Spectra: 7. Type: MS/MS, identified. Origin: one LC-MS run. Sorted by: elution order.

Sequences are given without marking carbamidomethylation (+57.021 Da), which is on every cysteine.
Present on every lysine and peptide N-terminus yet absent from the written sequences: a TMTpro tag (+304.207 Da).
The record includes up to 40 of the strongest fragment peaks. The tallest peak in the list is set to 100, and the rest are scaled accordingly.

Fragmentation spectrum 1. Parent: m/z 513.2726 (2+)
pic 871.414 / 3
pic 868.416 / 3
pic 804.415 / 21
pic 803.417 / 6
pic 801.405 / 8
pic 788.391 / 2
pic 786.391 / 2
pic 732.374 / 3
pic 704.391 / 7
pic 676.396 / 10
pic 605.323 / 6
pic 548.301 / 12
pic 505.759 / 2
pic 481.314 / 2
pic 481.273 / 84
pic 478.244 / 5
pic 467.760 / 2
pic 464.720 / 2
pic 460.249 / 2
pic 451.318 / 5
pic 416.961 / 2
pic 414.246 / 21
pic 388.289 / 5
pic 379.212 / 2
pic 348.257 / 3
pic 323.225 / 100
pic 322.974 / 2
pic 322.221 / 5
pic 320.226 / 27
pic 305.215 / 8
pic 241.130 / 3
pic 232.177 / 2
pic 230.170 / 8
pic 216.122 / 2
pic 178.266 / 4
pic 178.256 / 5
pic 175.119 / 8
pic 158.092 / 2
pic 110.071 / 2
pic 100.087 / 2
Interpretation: GADGVM(ox)R (prob. 0.90)
Modifications: oxidation on M6
Peaks accounted for:
pic 871.414 / 3 "unassigned"
pic 868.416 / 3 "unassigned"
pic 804.415 / 21 "unassigned"
pic 803.417 / 6 "unassigned"
pic 801.405 / 8 "unassigned"
pic 788.391 / 2 "unassigned"
pic 786.391 / 2 "unassigned"
pic 732.374 / 3 "unassigned"
pic 704.391 / 7 "b5"
pic 676.396 / 10 "a5"
pic 605.323 / 6 "b4"
pic 548.301 / 12 "b3"
pic 505.759 / 2 "unassigned"
pic 481.314 / 2 "unassigned"
pic 481.273 / 84 "p-CH4SO++"
pic 478.244 / 5 "y4"
pic 467.760 / 2 "unassigned"
pic 464.720 / 2 "unassigned"
pic 460.249 / 2 "unassigned"
pic 451.318 / 5 "unassigned"
pic 416.961 / 2 "unassigned"
pic 414.246 / 21 "y4-CH4SO"
pic 388.289 / 5 "unassigned"
pic 379.212 / 2 "unassigned"
pic 348.257 / 3 "unassigned"
pic 323.225 / 100 "unassigned"
pic 322.974 / 2 "unassigned"
pic 322.221 / 5 "unassigned"
pic 320.226 / 27 "unassigned"
pic 305.215 / 8 "intact tag"
pic 241.130 / 3 "unassigned"
pic 232.177 / 2 "unassigned"
pic 230.170 / 8 "unassigned"
pic 216.122 / 2 "unassigned"
pic 178.266 / 4 "unassigned"
pic 178.256 / 5 "unassigned"
pic 175.119 / 8 "y1"
pic 158.092 / 2 "y1-NH3"
pic 110.071 / 2 "unassigned"
pic 100.087 / 2 "unassigned"

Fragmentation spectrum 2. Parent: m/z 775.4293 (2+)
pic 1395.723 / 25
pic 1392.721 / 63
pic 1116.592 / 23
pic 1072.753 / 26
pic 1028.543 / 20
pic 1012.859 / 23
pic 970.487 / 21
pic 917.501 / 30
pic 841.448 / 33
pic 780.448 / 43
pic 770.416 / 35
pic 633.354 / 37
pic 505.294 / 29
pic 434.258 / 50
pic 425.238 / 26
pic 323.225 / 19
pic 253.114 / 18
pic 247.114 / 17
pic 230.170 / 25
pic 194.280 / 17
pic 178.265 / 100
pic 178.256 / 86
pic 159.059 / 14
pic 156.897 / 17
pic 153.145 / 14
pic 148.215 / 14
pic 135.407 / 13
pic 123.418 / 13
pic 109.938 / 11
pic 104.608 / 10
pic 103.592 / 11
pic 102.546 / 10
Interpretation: EAQHAEEK (prob. 0.99)
Modifications: only the fixed ones
Peaks accounted for:
pic 1395.723 / 25 "unassigned"
pic 1392.721 / 63 "unassigned"
pic 1116.592 / 23 "y7"
pic 1072.753 / 26 "unassigned"
pic 1028.543 / 20 "y6-NH3"
pic 1012.859 / 23 "unassigned"
pic 970.487 / 21 "b6"
pic 917.501 / 30 "y5"
pic 841.448 / 33 "b5"
pic 780.448 / 43 "y4"
pic 770.416 / 35 "b4"
pic 633.354 / 37 "b3"
pic 505.294 / 29 "b2"
pic 434.258 / 50 "b1"
pic 425.238 / 26 "unassigned"
pic 323.225 / 19 "unassigned"
pic 253.114 / 18 "unassigned"
pic 247.114 / 17 "unassigned"
pic 230.170 / 25 "unassigned"
pic 194.280 / 17 "unassigned"
pic 178.265 / 100 "unassigned"
pic 178.256 / 86 "unassigned"
pic 159.059 / 14 "unassigned"
pic 156.897 / 17 "unassigned"
pic 153.145 / 14 "unassigned"
pic 148.215 / 14 "unassigned"
pic 135.407 / 13 "unassigned"
pic 123.418 / 13 "unassigned"
pic 109.938 / 11 "unassigned"
pic 104.608 / 10 "unassigned"
pic 103.592 / 11 "unassigned"
pic 102.546 / 10 "unassigned"

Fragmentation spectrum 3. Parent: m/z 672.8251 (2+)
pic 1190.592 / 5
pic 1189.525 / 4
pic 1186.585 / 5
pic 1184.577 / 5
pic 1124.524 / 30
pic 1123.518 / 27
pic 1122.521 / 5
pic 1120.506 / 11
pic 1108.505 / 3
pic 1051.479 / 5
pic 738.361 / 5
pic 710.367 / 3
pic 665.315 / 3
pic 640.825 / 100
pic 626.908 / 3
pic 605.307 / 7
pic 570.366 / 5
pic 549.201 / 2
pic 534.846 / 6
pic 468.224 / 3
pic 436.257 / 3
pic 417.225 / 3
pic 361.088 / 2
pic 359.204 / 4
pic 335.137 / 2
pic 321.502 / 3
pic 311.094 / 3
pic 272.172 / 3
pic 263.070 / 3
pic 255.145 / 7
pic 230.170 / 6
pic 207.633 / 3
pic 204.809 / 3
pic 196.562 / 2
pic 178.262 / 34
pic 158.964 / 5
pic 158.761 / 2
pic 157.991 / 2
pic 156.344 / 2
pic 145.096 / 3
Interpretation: MMGNM(ox)TSPR (prob. 0.85)
Modifications: oxidation on M5
Peaks accounted for:
pic 1190.592 / 5 "unassigned"
pic 1189.525 / 4 "unassigned"
pic 1186.585 / 5 "unassigned"
pic 1184.577 / 5 "unassigned"
pic 1124.524 / 30 "unassigned"
pic 1123.518 / 27 "unassigned"
pic 1122.521 / 5 "unassigned"
pic 1120.506 / 11 "unassigned"
pic 1108.505 / 3 "unassigned"
pic 1051.479 / 5 "unassigned"
pic 738.361 / 5 "b4"
pic 710.367 / 3 "a4"
pic 665.315 / 3 "unassigned"
pic 640.825 / 100 "p-CH4SO++"
pic 626.908 / 3 "unassigned"
pic 605.307 / 7 "unassigned"
pic 570.366 / 5 "unassigned"
pic 549.201 / 2 "unassigned"
pic 534.846 / 6 "unassigned"
pic 468.224 / 3 "unassigned"
pic 436.257 / 3 "b1"
pic 417.225 / 3 "unassigned"
pic 361.088 / 2 "unassigned"
pic 359.204 / 4 "y3"
pic 335.137 / 2 "unassigned"
pic 321.502 / 3 "unassigned"
pic 311.094 / 3 "unassigned"
pic 272.172 / 3 "y2"
pic 263.070 / 3 "unassigned"
pic 255.145 / 7 "y2-NH3"
pic 230.170 / 6 "unassigned"
pic 207.633 / 3 "unassigned"
pic 204.809 / 3 "unassigned"
pic 196.562 / 2 "unassigned"
pic 178.262 / 34 "unassigned"
pic 158.964 / 5 "unassigned"
pic 158.761 / 2 "unassigned"
pic 157.991 / 2 "unassigned"
pic 156.344 / 2 "unassigned"
pic 145.096 / 3 "unassigned"

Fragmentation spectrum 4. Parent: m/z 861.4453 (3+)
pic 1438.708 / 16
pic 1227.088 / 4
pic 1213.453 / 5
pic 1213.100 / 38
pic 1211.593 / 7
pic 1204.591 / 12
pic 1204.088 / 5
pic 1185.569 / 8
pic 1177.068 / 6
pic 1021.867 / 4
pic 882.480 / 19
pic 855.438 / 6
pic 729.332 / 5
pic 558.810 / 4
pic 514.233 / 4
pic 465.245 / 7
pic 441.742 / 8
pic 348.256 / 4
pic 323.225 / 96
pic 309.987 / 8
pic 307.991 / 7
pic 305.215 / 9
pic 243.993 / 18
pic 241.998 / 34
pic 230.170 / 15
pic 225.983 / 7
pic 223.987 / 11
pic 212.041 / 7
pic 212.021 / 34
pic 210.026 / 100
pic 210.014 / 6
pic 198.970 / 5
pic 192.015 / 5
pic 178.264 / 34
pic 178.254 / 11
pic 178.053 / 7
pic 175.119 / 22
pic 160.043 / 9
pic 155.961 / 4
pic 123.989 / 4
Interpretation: CSCKPGVMGDKCDR (prob. 0.90)
Modifications: only the fixed ones
Peaks accounted for:
pic 1438.708 / 16 "y10"
pic 1227.088 / 4 "unassigned"
pic 1213.453 / 5 "unassigned"
pic 1213.100 / 38 "unassigned"
pic 1211.593 / 7 "unassigned"
pic 1204.591 / 12 "b13++"
pic 1204.088 / 5 "unassigned"
pic 1185.569 / 8 "y7"
pic 1177.068 / 6 "unassigned"
pic 1021.867 / 4 "unassigned"
pic 882.480 / 19 "y4"
pic 855.438 / 6 "p-H2O+++"
pic 729.332 / 5 "unassigned"
pic 558.810 / 4 "unassigned"
pic 514.233 / 4 "unassigned"
pic 465.245 / 7 "b1"
pic 441.742 / 8 "y4++"
pic 348.256 / 4 "unassigned"
pic 323.225 / 96 "unassigned"
pic 309.987 / 8 "unassigned"
pic 307.991 / 7 "unassigned"
pic 305.215 / 9 "intact tag"
pic 243.993 / 18 "unassigned"
pic 241.998 / 34 "unassigned"
pic 230.170 / 15 "unassigned"
pic 225.983 / 7 "unassigned"
pic 223.987 / 11 "unassigned"
pic 212.041 / 7 "unassigned"
pic 212.021 / 34 "unassigned"
pic 210.026 / 100 "unassigned"
pic 210.014 / 6 "unassigned"
pic 198.970 / 5 "unassigned"
pic 192.015 / 5 "unassigned"
pic 178.264 / 34 "unassigned"
pic 178.254 / 11 "unassigned"
pic 178.053 / 7 "unassigned"
pic 175.119 / 22 "y1"
pic 160.043 / 9 "unassigned"
pic 155.961 / 4 "unassigned"
pic 123.989 / 4 "unassigned"

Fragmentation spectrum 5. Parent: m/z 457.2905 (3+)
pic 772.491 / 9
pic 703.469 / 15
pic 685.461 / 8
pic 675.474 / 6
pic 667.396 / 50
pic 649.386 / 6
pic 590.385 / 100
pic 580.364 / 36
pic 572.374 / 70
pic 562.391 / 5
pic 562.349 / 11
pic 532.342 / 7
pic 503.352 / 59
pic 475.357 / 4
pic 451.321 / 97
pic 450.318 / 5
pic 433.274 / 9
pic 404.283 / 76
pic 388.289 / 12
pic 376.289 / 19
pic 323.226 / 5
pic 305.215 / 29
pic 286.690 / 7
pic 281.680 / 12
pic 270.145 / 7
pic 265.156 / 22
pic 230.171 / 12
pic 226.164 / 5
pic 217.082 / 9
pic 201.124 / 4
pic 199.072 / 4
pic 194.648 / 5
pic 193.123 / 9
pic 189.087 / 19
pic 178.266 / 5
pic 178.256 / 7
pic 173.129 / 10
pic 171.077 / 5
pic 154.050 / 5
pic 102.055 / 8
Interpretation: VVSLSEK (prob. 0.95)
Modifications: only the fixed ones
Peaks accounted for:
pic 772.491 / 9 "b5-H2O"
pic 703.469 / 15 "b4"
pic 685.461 / 8 "b4-H2O"
pic 675.474 / 6 "a4"
pic 667.396 / 50 "y3"
pic 649.386 / 6 "y3-H2O"
pic 590.385 / 100 "b3"
pic 580.364 / 36 "y2"
pic 572.374 / 70 "b3-H2O"
pic 562.391 / 5 "a3"
pic 562.349 / 11 "y2-H2O"
pic 532.342 / 7 "unassigned"
pic 503.352 / 59 "b2"
pic 475.357 / 4 "a2"
pic 451.321 / 97 "y1"
pic 450.318 / 5 "unassigned"
pic 433.274 / 9 "unassigned"
pic 404.283 / 76 "b1"
pic 388.289 / 12 "unassigned"
pic 376.289 / 19 "a1"
pic 323.226 / 5 "unassigned"
pic 305.215 / 29 "intact tag"
pic 286.690 / 7 "unassigned"
pic 281.680 / 12 "y2-H2O++"
pic 270.145 / 7 "unassigned"
pic 265.156 / 22 "unassigned"
pic 230.171 / 12 "unassigned"
pic 226.164 / 5 "y1++"
pic 217.082 / 9 "int SE"
pic 201.124 / 4 "int SL"
pic 199.072 / 4 "int SE-H2O"
pic 194.648 / 5 "unassigned"
pic 193.123 / 9 "unassigned"
pic 189.087 / 19 "int SE-CO"
pic 178.266 / 5 "unassigned"
pic 178.256 / 7 "unassigned"
pic 173.129 / 10 "int SL-CO"
pic 171.077 / 5 "unassigned"
pic 154.050 / 5 "unassigned"
pic 102.055 / 8 "immonium E"

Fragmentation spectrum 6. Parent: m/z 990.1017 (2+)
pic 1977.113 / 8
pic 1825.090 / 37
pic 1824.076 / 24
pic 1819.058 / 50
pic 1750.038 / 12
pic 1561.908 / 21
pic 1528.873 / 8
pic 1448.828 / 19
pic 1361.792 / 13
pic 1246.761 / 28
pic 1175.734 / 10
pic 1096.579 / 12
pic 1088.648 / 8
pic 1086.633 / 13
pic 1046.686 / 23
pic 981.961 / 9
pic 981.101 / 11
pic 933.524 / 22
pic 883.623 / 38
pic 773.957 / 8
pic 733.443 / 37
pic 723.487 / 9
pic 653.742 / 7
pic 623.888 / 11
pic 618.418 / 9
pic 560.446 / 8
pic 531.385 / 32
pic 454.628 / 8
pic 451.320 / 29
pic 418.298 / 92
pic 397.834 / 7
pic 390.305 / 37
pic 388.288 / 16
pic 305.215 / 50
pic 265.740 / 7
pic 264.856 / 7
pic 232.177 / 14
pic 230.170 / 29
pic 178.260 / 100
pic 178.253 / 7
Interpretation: IISDAEYKK (prob. 0.99)
Modifications: only the fixed ones
Peaks accounted for:
pic 1977.113 / 8 "unassigned"
pic 1825.090 / 37 "unassigned"
pic 1824.076 / 24 "unassigned"
pic 1819.058 / 50 "unassigned"
pic 1750.038 / 12 "unassigned"
pic 1561.908 / 21 "y8"
pic 1528.873 / 8 "unassigned"
pic 1448.828 / 19 "y7"
pic 1361.792 / 13 "y6"
pic 1246.761 / 28 "y5"
pic 1175.734 / 10 "y4"
pic 1096.579 / 12 "b7"
pic 1088.648 / 8 "unassigned"
pic 1086.633 / 13 "unassigned"
pic 1046.686 / 23 "y3"
pic 981.961 / 9 "unassigned"
pic 981.101 / 11 "p-H2O++"
pic 933.524 / 22 "b6"
pic 883.623 / 38 "y2"
pic 773.957 / 8 "unassigned"
pic 733.443 / 37 "b4"
pic 723.487 / 9 "unassigned"
pic 653.742 / 7 "unassigned"
pic 623.888 / 11 "y5++"
pic 618.418 / 9 "b3"
pic 560.446 / 8 "unassigned"
pic 531.385 / 32 "b2"
pic 454.628 / 8 "unassigned"
pic 451.320 / 29 "y1"
pic 418.298 / 92 "b1"
pic 397.834 / 7 "unassigned"
pic 390.305 / 37 "a1"
pic 388.288 / 16 "unassigned"
pic 305.215 / 50 "intact tag"
pic 265.740 / 7 "unassigned"
pic 264.856 / 7 "unassigned"
pic 232.177 / 14 "unassigned"
pic 230.170 / 29 "unassigned"
pic 178.260 / 100 "unassigned"
pic 178.253 / 7 "unassigned"

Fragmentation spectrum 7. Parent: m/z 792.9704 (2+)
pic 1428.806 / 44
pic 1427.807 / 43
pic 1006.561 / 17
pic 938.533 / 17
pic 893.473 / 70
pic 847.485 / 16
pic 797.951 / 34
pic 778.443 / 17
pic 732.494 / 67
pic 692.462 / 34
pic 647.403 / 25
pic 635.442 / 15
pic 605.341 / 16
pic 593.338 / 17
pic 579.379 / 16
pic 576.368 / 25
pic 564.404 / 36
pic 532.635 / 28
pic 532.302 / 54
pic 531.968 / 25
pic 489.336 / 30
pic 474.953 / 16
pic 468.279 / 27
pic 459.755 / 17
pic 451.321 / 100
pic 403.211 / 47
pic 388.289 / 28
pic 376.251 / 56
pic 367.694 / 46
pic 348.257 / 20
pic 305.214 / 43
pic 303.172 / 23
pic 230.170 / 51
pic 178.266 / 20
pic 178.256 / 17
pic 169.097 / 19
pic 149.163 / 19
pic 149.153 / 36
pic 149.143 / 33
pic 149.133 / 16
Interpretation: ALSAMDLQK (prob. 0.99)
Modifications: only the fixed ones
Peaks accounted for:
pic 1428.806 / 44 "unassigned"
pic 1427.807 / 43 "unassigned"
pic 1006.561 / 17 "b7"
pic 938.533 / 17 "y5"
pic 893.473 / 70 "b6"
pic 847.485 / 16 "unassigned"
pic 797.951 / 34 "unassigned"
pic 778.443 / 17 "b5"
pic 732.494 / 67 "unassigned"
pic 692.462 / 34 "y3"
pic 647.403 / 25 "b4"
pic 635.442 / 15 "unassigned"
pic 605.341 / 16 "y8++"
pic 593.338 / 17 "unassigned"
pic 579.379 / 16 "y2"
pic 576.368 / 25 "b3"
pic 564.404 / 36 "unassigned"
pic 532.635 / 28 "unassigned"
pic 532.302 / 54 "unassigned"
pic 531.968 / 25 "unassigned"
pic 489.336 / 30 "b2"
pic 474.953 / 16 "unassigned"
pic 468.279 / 27 "unassigned"
pic 459.755 / 17 "unassigned"
pic 451.321 / 100 "y1"
pic 403.211 / 47 "unassigned"
pic 388.289 / 28 "unassigned"
pic 376.251 / 56 "b1"
pic 367.694 / 46 "unassigned"
pic 348.257 / 20 "a1"
pic 305.214 / 43 "intact tag"
pic 303.172 / 23 "unassigned"
pic 230.170 / 51 "unassigned"
pic 178.266 / 20 "unassigned"
pic 178.256 / 17 "unassigned"
pic 169.097 / 19 "unassigned"
pic 149.163 / 19 "unassigned"
pic 149.153 / 36 "unassigned"
pic 149.143 / 33 "unassigned"
pic 149.133 / 16 "unassigned"

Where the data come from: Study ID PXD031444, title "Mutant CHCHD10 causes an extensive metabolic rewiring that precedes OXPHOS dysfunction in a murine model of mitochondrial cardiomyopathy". organism=Mus musculus. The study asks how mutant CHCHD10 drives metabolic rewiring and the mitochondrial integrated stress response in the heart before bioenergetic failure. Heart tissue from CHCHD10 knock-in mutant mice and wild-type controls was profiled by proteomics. Proteins were cut into peptides with trypsin. Precursors were fragmented using HCD; instrument: Orbitrap Fusion Lumos.